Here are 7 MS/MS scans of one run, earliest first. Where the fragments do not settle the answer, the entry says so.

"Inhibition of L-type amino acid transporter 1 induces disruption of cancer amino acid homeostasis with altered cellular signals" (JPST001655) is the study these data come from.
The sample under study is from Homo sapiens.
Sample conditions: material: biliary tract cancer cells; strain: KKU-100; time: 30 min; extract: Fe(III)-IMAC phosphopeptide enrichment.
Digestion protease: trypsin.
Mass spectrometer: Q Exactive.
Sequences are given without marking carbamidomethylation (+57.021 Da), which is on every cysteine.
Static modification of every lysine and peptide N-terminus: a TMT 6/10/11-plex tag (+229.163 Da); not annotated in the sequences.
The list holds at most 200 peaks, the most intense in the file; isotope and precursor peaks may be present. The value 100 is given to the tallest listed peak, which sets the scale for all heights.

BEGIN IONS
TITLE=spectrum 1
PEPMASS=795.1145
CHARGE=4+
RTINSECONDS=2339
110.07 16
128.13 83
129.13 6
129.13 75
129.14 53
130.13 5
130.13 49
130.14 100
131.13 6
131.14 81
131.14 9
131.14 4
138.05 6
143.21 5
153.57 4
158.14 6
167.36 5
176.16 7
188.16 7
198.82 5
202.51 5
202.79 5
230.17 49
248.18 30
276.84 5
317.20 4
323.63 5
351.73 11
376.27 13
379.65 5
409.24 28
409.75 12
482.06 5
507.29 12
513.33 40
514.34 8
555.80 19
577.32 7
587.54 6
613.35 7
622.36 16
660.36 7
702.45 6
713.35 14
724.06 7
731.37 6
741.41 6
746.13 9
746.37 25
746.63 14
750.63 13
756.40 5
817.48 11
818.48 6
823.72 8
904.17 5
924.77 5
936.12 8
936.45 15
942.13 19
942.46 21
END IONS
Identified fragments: {"376.27": "y1", "513.33": "y2", "622.36": "y6++", "702.45": "b2", "351.73": "b2++", "817.48": "b3", "409.24": "b3++", "613.35": "y6-H2O++", "555.80": "b6-H3PO4++", "713.35": "b9-H3PO4++", "731.37": "int EDEK", "110.07": "immonium H", "230.17": "cleaved tag", "128.13": "reporter", "129.13": "reporter", "129.13": "reporter", "129.14": "reporter", "130.13": "reporter", "130.13": "reporter", "130.14": "reporter", "131.13": "reporter", "131.14": "reporter", "131.14": "reporter", "131.14": "reporter", "409.75": "b3++ iso1", "514.34": "y2 iso1", "818.48": "b3 iso1"}
Match: KDDSHS[Phospho]AEDS[Phospho]EDEKEDHK
Conf.: tentative, 60%
Other contenders: KDDS[Phospho]HSAEDS[Phospho]EDEKEDHK, doubtful, 30%
The peaks do not settle the modification site.
Protein match: Nuclear ubiquitous casein and cyclin-dependent kinase substrate 1 (NUCKS1, Q9H1E3)

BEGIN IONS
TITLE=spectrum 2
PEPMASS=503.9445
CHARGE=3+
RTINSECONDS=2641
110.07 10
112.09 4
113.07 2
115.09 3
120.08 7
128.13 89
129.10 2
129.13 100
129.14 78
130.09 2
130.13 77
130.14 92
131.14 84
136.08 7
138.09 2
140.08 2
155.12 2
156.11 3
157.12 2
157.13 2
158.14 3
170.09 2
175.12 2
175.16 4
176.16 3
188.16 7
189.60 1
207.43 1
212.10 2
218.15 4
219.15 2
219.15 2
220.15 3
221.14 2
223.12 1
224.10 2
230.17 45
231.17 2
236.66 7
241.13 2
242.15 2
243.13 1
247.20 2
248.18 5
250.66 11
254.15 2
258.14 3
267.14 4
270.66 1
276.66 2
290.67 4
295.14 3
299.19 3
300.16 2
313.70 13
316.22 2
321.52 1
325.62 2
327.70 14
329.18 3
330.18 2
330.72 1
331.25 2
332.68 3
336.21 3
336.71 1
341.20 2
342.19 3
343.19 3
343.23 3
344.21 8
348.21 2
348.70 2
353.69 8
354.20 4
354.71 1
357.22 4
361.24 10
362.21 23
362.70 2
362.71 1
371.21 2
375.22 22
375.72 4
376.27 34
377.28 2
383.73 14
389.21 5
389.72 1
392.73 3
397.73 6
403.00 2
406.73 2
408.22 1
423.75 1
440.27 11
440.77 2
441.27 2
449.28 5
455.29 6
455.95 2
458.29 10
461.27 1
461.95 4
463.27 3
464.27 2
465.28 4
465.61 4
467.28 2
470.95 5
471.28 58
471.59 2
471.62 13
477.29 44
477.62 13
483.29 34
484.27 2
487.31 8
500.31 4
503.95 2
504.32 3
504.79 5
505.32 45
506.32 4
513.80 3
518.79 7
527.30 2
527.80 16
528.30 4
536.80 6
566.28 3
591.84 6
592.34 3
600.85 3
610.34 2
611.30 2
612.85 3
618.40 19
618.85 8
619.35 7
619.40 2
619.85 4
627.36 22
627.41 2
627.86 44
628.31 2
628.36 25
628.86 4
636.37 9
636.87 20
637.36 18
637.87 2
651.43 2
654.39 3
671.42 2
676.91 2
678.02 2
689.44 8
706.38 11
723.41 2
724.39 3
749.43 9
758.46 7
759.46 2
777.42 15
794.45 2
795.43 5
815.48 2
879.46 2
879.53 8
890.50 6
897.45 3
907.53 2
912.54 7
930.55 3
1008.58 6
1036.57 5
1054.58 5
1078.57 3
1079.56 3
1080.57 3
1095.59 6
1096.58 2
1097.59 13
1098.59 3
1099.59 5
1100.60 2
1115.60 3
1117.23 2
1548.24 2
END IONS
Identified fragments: {"376.27": "y1", "618.40": "y3", "689.44": "y4", "344.21": "b1", "500.31": "b2", "250.66": "b2++", "299.19": "b3++", "654.39": "b4", "327.70": "b4++", "487.31": "y2-H2O", "758.46": "y5-H3PO4", "815.48": "y6-H3PO4", "912.54": "y7-H3PO4", "483.29": "b2-NH3", "242.15": "b2-NH3++", "290.67": "b3-NH3++", "723.41": "b5-H3PO4", "362.21": "b5-H3PO4++", "794.45": "b6-H3PO4", "397.73": "b6-H3PO4++", "907.53": "b7-H3PO4", "1036.57": "b8-H3PO4", "518.79": "b8-H3PO4++", "316.22": "a1", "471.28": "precursor-H3PO4+++", "503.95": "precursor+++", "112.09": "immonium R-NH3", "230.17": "cleaved tag", "128.13": "reporter", "129.13": "reporter", "129.14": "reporter", "130.13": "reporter", "130.14": "reporter", "131.14": "reporter", "231.17": "cleaved tag iso1", "362.71": "b5-H3PO4++ iso1", "377.28": "y1 iso1", "471.62": "precursor-H3PO4+++ iso1", "759.46": "y5-H3PO4 iso1"}
Match: NRPGS[Phospho]ALEK
Conf.: confident, 99%
PTMs: phosphorylation on S5; Calculated monoisotopic mass: 1508.8118 Da; Protein match: Cytochrome b-c1 complex subunit 1, mitochondrial (UQCRC1, P31930)

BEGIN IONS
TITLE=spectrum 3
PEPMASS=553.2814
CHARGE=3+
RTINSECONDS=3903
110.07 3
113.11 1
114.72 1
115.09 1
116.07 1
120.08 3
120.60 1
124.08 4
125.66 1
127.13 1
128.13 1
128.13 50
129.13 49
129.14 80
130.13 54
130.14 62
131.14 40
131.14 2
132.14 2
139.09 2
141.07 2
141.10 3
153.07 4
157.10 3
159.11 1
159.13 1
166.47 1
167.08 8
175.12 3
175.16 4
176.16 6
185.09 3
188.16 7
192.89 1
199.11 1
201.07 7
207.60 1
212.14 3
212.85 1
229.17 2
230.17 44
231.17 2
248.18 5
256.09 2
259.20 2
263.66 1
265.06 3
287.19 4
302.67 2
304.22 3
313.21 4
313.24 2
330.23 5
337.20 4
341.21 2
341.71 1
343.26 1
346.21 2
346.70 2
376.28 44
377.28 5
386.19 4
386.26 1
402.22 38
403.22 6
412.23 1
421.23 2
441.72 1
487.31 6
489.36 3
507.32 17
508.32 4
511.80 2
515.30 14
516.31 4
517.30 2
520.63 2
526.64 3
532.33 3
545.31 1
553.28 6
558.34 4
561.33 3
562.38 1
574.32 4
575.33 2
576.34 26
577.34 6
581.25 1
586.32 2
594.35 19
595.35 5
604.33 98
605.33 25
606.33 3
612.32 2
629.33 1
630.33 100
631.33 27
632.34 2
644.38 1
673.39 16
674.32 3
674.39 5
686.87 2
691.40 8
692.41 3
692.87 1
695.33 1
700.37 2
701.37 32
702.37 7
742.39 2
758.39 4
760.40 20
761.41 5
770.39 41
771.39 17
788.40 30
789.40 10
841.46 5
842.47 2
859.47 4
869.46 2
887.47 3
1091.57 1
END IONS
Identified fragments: {"376.28": "y1", "507.32": "y2", "674.32": "y3", "386.19": "y4++", "287.19": "b1", "402.22": "b2", "515.30": "b3", "630.33": "b4", "701.37": "b5", "788.40": "b6", "887.47": "b7", "576.34": "y3-H3PO4", "673.39": "y4-H3PO4", "337.20": "y4-H3PO4++", "612.32": "b4-H2O", "770.39": "b6-H2O", "869.46": "b7-H2O", "259.20": "a1", "487.31": "a3", "760.40": "a6", "859.47": "a7", "553.28": "precursor+++", "265.06": "int PS[Phospho]", "230.17": "cleaved tag", "127.13": "reporter", "128.13": "reporter", "128.13": "reporter", "129.13": "reporter", "129.14": "reporter", "130.13": "reporter", "130.14": "reporter", "131.14": "reporter", "131.14": "reporter", "132.14": "reporter iso1", "231.17": "cleaved tag iso1", "377.28": "y1 iso1", "403.22": "b2 iso1", "508.32": "y2 iso1", "516.31": "b3 iso1", "577.34": "y3-H3PO4 iso1", "631.33": "b4 iso1", "632.34": "b4 iso2", "674.39": "y4-H3PO4 iso1", "702.37": "b5 iso1", "761.41": "a6 iso1", "771.39": "b6-H2O iso1", "789.40": "b6 iso1"}
Match: GDLDASVPS[Phospho]MK
Conf.: confident, 98%
PTMs: phosphorylation on S9; Calculated monoisotopic mass: 1656.8200 Da; Protein match: Neuroblast differentiation-associated protein AHNAK (AHNAK, Q09666)

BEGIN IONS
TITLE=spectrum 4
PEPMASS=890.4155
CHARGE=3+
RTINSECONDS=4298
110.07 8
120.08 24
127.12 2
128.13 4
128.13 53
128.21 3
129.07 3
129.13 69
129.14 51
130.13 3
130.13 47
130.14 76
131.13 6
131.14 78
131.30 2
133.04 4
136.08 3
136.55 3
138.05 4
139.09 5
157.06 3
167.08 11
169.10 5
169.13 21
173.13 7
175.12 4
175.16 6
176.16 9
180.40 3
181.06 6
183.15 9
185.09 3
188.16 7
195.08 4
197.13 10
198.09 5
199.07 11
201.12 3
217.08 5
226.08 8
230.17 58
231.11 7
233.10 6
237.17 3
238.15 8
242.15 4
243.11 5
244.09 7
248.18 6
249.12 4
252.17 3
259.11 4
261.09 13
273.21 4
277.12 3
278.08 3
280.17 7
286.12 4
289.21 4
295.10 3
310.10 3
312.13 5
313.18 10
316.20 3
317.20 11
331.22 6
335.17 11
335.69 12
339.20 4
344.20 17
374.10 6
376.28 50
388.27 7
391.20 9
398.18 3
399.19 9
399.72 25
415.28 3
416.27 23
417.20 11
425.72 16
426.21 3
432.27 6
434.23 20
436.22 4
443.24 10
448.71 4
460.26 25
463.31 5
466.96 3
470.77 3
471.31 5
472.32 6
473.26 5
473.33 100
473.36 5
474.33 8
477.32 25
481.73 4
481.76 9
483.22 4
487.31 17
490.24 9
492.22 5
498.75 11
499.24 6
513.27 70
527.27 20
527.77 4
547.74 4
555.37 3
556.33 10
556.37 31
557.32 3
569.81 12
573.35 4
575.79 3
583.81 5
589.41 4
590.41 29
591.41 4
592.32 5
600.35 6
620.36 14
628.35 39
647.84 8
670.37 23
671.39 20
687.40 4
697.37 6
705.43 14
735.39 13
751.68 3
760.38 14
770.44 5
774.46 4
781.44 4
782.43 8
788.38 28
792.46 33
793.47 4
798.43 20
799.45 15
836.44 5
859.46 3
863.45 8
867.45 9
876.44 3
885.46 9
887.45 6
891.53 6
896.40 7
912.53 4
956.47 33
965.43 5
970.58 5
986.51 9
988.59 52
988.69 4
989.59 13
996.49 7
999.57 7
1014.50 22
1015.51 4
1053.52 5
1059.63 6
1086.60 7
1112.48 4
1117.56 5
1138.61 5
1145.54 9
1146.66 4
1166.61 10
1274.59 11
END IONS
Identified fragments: {"376.28": "y1", "473.33": "y2", "237.17": "y2++", "620.36": "y3", "735.39": "y4", "863.45": "y5", "317.20": "b1", "416.27": "b2", "487.31": "b3", "896.40": "b6", "1112.48": "b8", "556.37": "y3-CH4SO", "671.39": "y4-CH4SO", "799.45": "y5-CH4SO", "912.53": "y6-CH4SO", "999.57": "y7-CH4SO", "1086.60": "y8-CH4SO", "556.33": "b4-H3PO4", "670.37": "b5-H3PO4", "798.43": "b6-H3PO4", "885.46": "b7-H3PO4", "965.43": "b7-H2O", "1014.50": "b8-H3PO4", "1145.54": "b9-H3PO4", "1274.59": "b10-H3PO4", "289.21": "a1", "388.27": "a2", "120.08": "immonium F", "230.17": "cleaved tag", "127.12": "reporter", "128.13": "reporter", "128.13": "reporter", "129.13": "reporter", "129.14": "reporter", "130.13": "reporter", "130.13": "reporter", "130.14": "reporter", "131.13": "reporter", "131.14": "reporter", "474.33": "y2 iso1", "1015.51": "b8-H3PO4 iso1"}
Match: SVAS[Phospho]NQSEMEFSSLQDM[Oxidation]PK
Conf.: confident, 99%
PTMs: phosphorylation on S4 and oxidation on M17; Calculated monoisotopic mass: 2668.2167 Da; Protein match: Cell cycle and apoptosis regulator protein 2 (CCAR2, Q8N163)

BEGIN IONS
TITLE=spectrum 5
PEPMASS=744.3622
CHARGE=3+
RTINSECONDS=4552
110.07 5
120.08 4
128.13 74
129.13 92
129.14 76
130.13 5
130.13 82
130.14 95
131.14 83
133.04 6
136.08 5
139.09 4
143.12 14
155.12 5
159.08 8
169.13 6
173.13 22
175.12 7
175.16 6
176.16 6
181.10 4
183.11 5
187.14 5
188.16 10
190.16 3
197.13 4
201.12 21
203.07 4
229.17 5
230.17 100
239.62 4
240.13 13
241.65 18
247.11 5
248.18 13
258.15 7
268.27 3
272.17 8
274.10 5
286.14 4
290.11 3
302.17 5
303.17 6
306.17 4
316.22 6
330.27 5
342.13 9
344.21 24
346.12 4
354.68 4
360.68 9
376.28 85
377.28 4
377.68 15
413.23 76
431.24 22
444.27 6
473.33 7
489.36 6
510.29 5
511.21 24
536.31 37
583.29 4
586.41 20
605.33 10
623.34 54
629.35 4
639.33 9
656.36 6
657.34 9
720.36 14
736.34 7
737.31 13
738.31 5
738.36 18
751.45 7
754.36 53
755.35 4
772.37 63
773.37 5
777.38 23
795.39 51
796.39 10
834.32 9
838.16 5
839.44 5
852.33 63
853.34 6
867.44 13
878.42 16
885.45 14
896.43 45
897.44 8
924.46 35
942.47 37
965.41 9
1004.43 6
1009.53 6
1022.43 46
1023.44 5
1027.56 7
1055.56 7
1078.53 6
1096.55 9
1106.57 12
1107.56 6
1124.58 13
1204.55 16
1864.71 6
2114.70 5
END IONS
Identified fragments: {"376.28": "y1", "536.31": "y2", "623.34": "y3", "738.36": "y4", "795.39": "y5", "896.43": "y6", "1096.55": "y8", "344.21": "b1", "511.21": "b2", "737.31": "b4", "852.33": "b5", "965.41": "b6", "1022.43": "b7", "605.33": "y3-H2O", "303.17": "y3-H2O++", "720.36": "y4-H2O", "360.68": "y4-H2O++", "777.38": "y5-H2O", "878.42": "y6-H2O", "1078.53": "y8-H2O", "413.23": "b2-H3PO4", "510.29": "b3-H3PO4", "639.33": "b4-H3PO4", "754.36": "b5-H3PO4", "834.32": "b5-H2O", "867.44": "b6-H3PO4", "924.46": "b7-H3PO4", "1004.43": "b7-H2O", "1124.58": "b9-H3PO4", "1204.55": "b9-H2O", "316.22": "a1", "159.08": "int TG", "173.13": "int LS-CO", "183.11": "int LS-H2O", "201.12": "int LS", "203.07": "int DS", "240.13": "int GLS-H2O", "258.15": "int GLS", "274.10": "int TGD", "286.14": "int DLG", "302.17": "int SLT", "342.13": "int PED", "133.04": "immonium C(cam)", "230.17": "cleaved tag", "128.13": "reporter", "129.13": "reporter", "129.14": "reporter", "130.13": "reporter", "130.13": "reporter", "130.14": "reporter", "131.14": "reporter", "377.28": "y1 iso1", "738.31": "b4 iso1", "796.39": "y5 iso1", "853.34": "b5 iso1", "897.44": "y6 iso1", "1023.44": "b7 iso1"}
Match: NS[Phospho]PEDLGLSLTGDSCK
Conf.: confident, 99%
PTMs: phosphorylation on S2; Calculated monoisotopic mass: 2230.0594 Da; Protein match: TP53-binding protein 1 (TP53BP1, Q12888)

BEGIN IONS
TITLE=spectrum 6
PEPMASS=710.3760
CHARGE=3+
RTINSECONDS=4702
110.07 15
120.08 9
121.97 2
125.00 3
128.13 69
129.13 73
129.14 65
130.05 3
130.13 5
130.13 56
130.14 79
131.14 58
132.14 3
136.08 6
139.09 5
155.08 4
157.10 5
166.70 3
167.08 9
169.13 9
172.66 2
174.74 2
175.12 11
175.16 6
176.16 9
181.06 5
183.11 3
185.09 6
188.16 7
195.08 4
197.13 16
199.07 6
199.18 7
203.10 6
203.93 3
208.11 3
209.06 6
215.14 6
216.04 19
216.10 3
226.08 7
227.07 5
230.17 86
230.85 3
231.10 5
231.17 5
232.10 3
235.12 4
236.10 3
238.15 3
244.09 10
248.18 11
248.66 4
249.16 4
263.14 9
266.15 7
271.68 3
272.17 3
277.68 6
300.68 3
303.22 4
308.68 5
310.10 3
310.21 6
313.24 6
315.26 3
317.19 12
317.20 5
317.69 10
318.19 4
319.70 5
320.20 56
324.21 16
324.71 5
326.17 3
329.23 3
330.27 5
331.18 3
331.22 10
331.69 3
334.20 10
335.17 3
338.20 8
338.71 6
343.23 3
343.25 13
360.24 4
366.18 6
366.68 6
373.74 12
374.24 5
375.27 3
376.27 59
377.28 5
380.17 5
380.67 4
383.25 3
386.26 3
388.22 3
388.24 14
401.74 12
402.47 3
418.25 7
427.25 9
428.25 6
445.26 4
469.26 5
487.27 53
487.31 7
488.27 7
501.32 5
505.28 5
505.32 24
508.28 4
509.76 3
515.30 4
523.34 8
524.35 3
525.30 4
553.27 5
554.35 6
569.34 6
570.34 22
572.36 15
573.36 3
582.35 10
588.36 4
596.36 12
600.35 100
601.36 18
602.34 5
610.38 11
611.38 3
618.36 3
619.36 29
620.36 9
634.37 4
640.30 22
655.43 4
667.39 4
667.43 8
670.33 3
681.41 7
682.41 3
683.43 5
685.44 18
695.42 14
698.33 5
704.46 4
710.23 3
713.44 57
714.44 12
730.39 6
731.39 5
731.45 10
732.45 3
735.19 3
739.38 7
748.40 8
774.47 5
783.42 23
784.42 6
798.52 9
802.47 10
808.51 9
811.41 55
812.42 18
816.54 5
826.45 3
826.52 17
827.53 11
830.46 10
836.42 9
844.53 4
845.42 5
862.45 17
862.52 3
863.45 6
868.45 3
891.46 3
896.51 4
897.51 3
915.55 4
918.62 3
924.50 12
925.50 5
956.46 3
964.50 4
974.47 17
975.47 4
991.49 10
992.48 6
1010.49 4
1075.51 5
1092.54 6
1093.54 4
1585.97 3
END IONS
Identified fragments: {"376.27": "y1", "505.32": "y2", "619.36": "y3", "748.40": "y4", "862.45": "y5", "991.49": "y6", "1092.54": "y7", "331.22": "b1", "418.25": "b2", "698.33": "b4", "811.41": "b5", "924.50": "b6", "487.31": "y2-H2O", "602.34": "y3-NH3", "730.39": "y4-H2O", "845.42": "y5-NH3", "974.47": "y6-NH3", "1075.51": "y7-NH3", "487.27": "b3-H3PO4", "600.35": "b4-H3PO4", "713.44": "b5-H3PO4", "826.52": "b6-H3PO4", "303.22": "a1", "670.33": "a4", "783.42": "a5", "896.51": "a6", "230.17": "cleaved tag", "128.13": "reporter", "129.13": "reporter", "129.14": "reporter", "130.13": "reporter", "130.13": "reporter", "130.14": "reporter", "131.14": "reporter", "132.14": "reporter iso1", "231.17": "cleaved tag iso1", "377.28": "y1 iso1", "488.27": "b3-H3PO4 iso1", "601.36": "b4-H3PO4 iso1", "620.36": "y3 iso1", "714.44": "b5-H3PO4 iso1", "784.42": "a5 iso1", "812.42": "b5 iso1", "827.53": "b6-H3PO4 iso1", "863.45": "y5 iso1", "897.51": "a6 iso1", "925.50": "b6 iso1", "975.47": "y6-NH3 iso1", "992.48": "y6 iso1", "1093.54": "y7 iso1"}
Match: TSS[Phospho]LLILTENENEK
Conf.: fairly confident, 95%
PTMs: phosphorylation on S3; Calculated monoisotopic mass: 2128.1070 Da; Protein match: Serine/threonine-protein kinase MRCK beta (CDC42BPB, Q9Y5S2)

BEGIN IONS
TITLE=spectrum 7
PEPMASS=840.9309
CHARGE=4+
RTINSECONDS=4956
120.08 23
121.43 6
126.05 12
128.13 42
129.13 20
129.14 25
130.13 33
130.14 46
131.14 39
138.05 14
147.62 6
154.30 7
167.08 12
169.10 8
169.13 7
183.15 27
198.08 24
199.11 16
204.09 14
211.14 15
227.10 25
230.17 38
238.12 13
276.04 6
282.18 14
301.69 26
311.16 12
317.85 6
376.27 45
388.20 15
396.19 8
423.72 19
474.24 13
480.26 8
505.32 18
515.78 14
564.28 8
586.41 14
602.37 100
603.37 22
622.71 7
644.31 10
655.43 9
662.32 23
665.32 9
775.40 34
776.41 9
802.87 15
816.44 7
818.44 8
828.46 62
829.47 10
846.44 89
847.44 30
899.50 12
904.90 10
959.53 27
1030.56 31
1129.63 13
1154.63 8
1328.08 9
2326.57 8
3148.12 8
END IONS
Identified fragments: {"376.27": "y1", "505.32": "y2", "602.37": "y3", "301.69": "y3++", "828.46": "y5", "899.50": "y6", "1154.63": "y9", "474.24": "b2", "662.32": "b4", "775.40": "b5", "846.44": "b6", "959.53": "b7", "1030.56": "b8", "1129.63": "b9", "644.31": "b4-H2O", "818.44": "a6", "816.44": "precursor-H3PO4++++", "169.10": "int PA", "183.15": "int PL-CO", "199.11": "int TP", "211.14": "int PL", "227.10": "int PE", "282.18": "int PLA", "230.17": "cleaved tag", "128.13": "reporter", "129.13": "reporter", "129.14": "reporter", "130.13": "reporter", "130.14": "reporter", "131.14": "reporter", "603.37": "y3 iso1", "776.41": "b5 iso1", "829.47": "y5 iso1", "847.44": "b6 iso1"}
Match: EDSTLALAVGSES[Phospho]PLATPASPSAAPEPEK
Conf.: doubtful, 35%
Other contenders: EDSTLALAVGSESPLAT[Phospho]PASPSAAPEPEK, doubtful, 20%; EDSTLALAVGSESPLATPAS[Phospho]PSAAPEPEK, doubtful, 20%; EDSTLALAVGS[Phospho]ESPLATPASPSAAPEPEK, doubtful, 10%
The peaks do not settle the modification site.
Protein match: Uncharacterized protein KIAA1671 (KIAA1671, Q9BY89)